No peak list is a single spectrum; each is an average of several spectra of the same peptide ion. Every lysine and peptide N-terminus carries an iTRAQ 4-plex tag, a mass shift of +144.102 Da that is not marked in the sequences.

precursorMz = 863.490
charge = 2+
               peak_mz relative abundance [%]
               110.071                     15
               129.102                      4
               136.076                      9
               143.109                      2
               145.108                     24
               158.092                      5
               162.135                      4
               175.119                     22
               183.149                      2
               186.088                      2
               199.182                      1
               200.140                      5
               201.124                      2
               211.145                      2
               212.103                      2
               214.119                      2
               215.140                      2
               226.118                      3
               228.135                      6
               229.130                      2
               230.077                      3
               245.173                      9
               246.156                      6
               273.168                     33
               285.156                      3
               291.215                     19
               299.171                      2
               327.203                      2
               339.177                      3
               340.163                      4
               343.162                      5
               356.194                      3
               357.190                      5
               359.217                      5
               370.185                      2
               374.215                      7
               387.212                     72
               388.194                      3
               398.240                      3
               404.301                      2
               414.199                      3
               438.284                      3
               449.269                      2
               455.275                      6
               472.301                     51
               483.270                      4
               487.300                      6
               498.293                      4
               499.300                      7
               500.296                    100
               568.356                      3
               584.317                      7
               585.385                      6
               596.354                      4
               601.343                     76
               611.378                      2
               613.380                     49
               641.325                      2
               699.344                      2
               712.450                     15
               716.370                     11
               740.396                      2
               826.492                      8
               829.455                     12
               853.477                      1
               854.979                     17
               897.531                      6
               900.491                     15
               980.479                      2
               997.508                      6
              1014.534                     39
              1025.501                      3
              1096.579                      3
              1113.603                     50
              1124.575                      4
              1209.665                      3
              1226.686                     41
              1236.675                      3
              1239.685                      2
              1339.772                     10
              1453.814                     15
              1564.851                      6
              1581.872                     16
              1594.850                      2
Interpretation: QNIIVNALDNIQAR
Confidence in the match: secure
PTMs: only the fixed ones
Molecular formula: C71[13C]3H128N23[15N]O23
Theoretical neutral mass: 1724.9655 Da
Explained intensity: 84%
Order taken from the database: none
Explained peaks: whole tag 145.108, y1-NH3 158.092, y1 175.119, int NA 186.088, int NI-CO 200.140, int VN 214.119, int NI 228.135, y2-NH3 229.130, int DN 230.077, a1 245.173, y2 246.156, b1 273.168, int VNA 285.156, int NAL 299.171, int IVN 327.203, int LDN 343.162, int NIQ 356.194, y3-NH3 357.190, a2 359.217, b2-NH3 370.185, y3 374.215, b2 387.212, int IVNA 398.240, int NALD 414.199, a3 472.301, b3-NH3 483.270, y4 487.300, b3 500.296, y5-NH3 584.317, a4 585.385, b4-NH3 596.354, y5 601.343, b4 613.380, y6-NH3 699.344, b5 712.450, y6 716.370, b6 826.492, y7 829.455, prec-NH3 2+ 854.979, b7 897.531, y8 900.491, y9-NH3 997.508, y9 1014.534, y10-NH3 1096.579, y10 1113.603, y11-NH3 1209.665, y11 1226.686, b10 1239.685, y12 1339.772, y13 1453.814

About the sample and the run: The sample was taken from Plasmodium falciparum. These are HCD spectra.